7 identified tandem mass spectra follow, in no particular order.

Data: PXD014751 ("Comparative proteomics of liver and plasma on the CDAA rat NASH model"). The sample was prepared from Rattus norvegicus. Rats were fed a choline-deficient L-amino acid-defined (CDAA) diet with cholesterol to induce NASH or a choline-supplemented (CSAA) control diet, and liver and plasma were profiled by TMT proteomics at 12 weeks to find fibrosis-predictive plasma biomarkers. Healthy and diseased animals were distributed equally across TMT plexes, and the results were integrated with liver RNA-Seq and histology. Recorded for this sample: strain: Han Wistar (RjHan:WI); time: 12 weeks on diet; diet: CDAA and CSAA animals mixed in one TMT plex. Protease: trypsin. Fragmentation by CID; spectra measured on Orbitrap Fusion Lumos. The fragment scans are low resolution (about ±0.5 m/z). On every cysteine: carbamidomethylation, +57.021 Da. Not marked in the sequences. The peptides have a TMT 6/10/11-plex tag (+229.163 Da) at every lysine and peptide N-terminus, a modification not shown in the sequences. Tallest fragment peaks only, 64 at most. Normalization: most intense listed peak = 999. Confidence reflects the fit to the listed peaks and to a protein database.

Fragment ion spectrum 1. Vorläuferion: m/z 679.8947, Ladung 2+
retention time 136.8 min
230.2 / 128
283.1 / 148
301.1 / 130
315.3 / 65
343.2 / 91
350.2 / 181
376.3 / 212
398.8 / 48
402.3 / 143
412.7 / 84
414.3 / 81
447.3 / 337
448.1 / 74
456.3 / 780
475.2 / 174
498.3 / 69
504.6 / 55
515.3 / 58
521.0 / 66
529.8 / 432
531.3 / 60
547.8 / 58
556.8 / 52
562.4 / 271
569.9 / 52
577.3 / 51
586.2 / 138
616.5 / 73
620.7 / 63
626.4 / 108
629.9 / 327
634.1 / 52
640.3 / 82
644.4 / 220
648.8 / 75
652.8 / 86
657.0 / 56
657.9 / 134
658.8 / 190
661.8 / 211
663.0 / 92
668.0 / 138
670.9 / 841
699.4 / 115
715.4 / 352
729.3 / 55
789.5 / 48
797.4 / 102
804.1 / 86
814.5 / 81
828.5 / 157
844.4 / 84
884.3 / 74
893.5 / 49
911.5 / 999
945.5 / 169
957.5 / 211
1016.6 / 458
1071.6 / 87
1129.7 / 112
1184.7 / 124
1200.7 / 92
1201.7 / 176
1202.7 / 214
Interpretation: IATEAIENIR - firm, 99%
Bond coverage: 8 of 9
Observed mass: 1357.775 Da
What each peak is:
a1 315.3
b1 343.2
y3 402.3
b2 414.3
b3-NH3 498.3
b3 515.3
y4 531.3
a4 616.5
b4-H2O or y5-H2O 626.4
b4 or y5 644.4
parent-H2O^2 670.9
y6 715.4
b6 828.5
y7 844.4
y8 945.5
b7 957.5
y9 1016.6
b8 1071.6
b9 1184.7

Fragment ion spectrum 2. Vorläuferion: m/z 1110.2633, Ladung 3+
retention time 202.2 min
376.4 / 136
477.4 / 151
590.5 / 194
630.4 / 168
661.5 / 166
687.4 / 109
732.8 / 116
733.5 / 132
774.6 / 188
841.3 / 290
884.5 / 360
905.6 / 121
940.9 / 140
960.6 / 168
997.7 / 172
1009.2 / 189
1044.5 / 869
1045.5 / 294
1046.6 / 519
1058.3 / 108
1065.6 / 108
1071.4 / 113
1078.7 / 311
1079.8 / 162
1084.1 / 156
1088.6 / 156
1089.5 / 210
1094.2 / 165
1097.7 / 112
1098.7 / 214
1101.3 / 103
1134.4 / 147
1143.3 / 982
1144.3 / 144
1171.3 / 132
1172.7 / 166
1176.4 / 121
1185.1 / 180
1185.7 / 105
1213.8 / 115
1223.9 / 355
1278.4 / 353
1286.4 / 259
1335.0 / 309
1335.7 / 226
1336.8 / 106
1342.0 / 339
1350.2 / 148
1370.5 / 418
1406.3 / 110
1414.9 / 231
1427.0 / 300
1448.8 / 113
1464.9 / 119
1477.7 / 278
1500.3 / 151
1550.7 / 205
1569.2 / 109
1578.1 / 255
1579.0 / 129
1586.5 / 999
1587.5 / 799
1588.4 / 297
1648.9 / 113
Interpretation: TGLEQGNDAGYLAESEKFGELALTK - firm, 99%
Bond coverage: 17 of 24
Observed mass: 3327.768 Da
What each peak is:
y1 376.4
y2 477.4
y3 590.5
b4 630.4
y4 661.5
y5 774.6
y11^2 841.3
y12^2 905.6
y13^2 940.9
y7 960.6
y14^2 997.7
b8 1044.5
b8 M+1 1045.5
y16-H2O^2 or b9-NH3 1098.7
y17-H2O^2 1134.4
y17^2 1143.3
b10 1172.7
b18-H2O^2 1176.4
b18^2 1185.1
b19^2 1213.8
b20^2 1278.4
y20^2 1286.4
b21^2 1335.0
b11 1335.7
b11 M+1 1336.8
y21^2 1350.2
b22^2 1370.5
y22^2 1414.9
b23^2 1427.0
b12 1448.8
y9 1464.9
b24^2 1477.7
b14 1648.9

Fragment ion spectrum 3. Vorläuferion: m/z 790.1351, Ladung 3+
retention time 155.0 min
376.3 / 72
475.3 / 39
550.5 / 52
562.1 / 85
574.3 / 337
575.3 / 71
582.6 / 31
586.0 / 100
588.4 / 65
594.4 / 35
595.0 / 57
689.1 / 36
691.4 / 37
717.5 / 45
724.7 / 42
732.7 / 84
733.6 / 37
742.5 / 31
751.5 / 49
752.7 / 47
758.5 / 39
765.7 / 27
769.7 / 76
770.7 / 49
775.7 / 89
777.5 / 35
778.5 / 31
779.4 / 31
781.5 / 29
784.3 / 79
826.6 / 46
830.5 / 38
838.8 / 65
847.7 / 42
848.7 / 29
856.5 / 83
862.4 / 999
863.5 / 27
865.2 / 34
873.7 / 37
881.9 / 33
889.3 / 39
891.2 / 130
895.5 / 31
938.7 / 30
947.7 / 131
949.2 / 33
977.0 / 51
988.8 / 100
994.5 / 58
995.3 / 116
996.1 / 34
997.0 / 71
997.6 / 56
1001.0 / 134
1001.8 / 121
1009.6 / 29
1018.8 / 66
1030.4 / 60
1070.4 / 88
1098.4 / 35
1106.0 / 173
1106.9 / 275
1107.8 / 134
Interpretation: YTEQITSEKLELVK - firm, 99%
Bond coverage: 7 of 13
Observed mass: 2367.383 Da
What each peak is:
y1 376.3
y2 475.3
y3 588.4
y4 717.5
b4 751.5
b10^2 826.6
y5 830.5
b11^2 891.2
b12^2 947.7
y13^2 988.8

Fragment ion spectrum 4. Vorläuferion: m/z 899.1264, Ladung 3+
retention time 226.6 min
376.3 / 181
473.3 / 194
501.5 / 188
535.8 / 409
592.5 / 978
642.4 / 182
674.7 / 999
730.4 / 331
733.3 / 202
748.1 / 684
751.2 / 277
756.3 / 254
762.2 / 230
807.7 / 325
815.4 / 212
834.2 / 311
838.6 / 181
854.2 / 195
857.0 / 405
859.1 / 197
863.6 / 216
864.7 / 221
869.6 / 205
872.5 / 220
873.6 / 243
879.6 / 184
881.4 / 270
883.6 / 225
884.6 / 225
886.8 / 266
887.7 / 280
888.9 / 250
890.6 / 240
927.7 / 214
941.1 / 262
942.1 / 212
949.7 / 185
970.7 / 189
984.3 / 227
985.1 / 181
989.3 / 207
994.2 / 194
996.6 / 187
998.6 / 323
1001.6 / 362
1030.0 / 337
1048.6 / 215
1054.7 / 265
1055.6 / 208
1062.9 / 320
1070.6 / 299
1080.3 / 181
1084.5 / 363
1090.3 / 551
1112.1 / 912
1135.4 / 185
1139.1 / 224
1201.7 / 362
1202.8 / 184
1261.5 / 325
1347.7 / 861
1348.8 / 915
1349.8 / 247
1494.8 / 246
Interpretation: LISQACVSIFPDSGNFNVDNIR - good, 90%
Bond coverage: 8 of 21
Observed mass: 2694.357 Da
What each peak is:
b7^2 501.5
y12^2 674.7
y6 730.4
y13^2 748.1
b13-H2O^2 815.4
b7 1001.6
y9 1048.6
b8-H2O 1070.6
b18^2 1090.3
y10 1135.4
b9 1201.7
b9 M+1 1202.8
b21^2 1261.5
y12 1347.7
b10 1348.8
b10 M+1 1349.8
y13 1494.8

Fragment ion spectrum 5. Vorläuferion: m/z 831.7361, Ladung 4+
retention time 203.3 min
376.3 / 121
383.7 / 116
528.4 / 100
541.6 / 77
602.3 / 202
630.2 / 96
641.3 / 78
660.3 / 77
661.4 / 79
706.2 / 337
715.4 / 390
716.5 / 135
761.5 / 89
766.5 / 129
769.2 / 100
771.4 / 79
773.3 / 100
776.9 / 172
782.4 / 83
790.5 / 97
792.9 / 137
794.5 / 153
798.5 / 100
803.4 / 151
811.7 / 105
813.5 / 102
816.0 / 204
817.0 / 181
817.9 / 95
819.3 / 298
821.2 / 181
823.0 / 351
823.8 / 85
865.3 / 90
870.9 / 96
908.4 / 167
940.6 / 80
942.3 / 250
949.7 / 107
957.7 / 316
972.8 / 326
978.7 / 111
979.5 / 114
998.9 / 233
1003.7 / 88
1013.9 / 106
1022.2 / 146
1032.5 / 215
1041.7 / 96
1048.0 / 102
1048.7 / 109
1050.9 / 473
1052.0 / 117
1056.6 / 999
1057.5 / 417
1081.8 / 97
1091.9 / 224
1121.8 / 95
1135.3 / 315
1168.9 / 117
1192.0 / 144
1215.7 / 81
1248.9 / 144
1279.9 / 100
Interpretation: GTTLIINLSSVLKDETVWEKPHR - firm, 99%
Bond coverage: 13 of 22
Observed mass: 3322.915 Da
What each peak is:
y4^2 383.7
y6^2 541.6
b4 602.3
y8^2 641.3
y9^2 706.2
b5 715.4
b5 M+1 716.5
y4 766.5
y19^3 908.4
y11^2 or b7 942.3
b14^2 957.7
b20^3 972.8
b15^2 1022.2
y13^2 1048.0
b22^3 1050.9
y14^2 1091.9
y15^2 1135.3
y16^2 1192.0
y17^2 1248.9
b19^2 1279.9

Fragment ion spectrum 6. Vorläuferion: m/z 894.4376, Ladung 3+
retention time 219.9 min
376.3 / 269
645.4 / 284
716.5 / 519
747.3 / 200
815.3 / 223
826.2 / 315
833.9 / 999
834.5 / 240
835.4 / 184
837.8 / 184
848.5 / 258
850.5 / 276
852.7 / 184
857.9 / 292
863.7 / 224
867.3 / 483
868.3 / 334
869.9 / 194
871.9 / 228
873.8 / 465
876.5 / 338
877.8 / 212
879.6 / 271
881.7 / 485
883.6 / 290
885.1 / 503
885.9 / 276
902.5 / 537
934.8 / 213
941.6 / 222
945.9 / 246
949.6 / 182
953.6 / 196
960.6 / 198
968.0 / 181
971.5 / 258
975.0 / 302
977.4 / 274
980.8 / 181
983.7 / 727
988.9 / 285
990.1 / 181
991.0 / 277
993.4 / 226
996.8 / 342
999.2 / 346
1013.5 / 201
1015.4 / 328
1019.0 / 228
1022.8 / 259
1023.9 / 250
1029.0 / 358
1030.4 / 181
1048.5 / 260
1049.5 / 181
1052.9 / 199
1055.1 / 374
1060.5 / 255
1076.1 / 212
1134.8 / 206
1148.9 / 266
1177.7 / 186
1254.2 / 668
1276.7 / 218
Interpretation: EVQSEFVEVM[Oxidation]NEIWANDQIR - good, 90%
Bond coverage: 9 of 19
Observed mass: 2680.291 Da
What each peak is:
y5 645.4
y6 716.5
b12^2 833.9
y14^2 867.3
b13-H2O^2 881.7
y7 902.5
b6 949.6
b14^2 983.7
y8 1015.4
b15^2 1019.0
b7 or y17^2 1048.5
b16^2 1076.1
b8 1177.7
b19^2 1254.2
b9 1276.7

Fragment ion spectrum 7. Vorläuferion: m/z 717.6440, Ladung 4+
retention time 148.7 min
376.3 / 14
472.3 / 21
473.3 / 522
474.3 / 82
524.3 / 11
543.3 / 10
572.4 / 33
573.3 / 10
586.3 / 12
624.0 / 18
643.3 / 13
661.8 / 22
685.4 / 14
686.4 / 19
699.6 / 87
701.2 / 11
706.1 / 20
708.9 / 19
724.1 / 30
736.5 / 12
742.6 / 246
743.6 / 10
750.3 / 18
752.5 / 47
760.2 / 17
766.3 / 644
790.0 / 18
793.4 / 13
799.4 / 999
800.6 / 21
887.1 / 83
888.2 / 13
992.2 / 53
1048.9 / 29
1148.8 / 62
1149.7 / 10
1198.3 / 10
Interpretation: SGEAKEGEEAGPGDPLLEAVPK - firm, 99%
Bond coverage: 7 of 21
Observed mass: 2866.547 Da
What each peak is:
y2 473.3
y2 M+1 474.3
y3 572.4
y3 M+1 573.3
b10^2 724.1
b11^2 752.5
b14^2 887.1
b16^2 992.2
b17^2 1048.9
b19^2 1148.8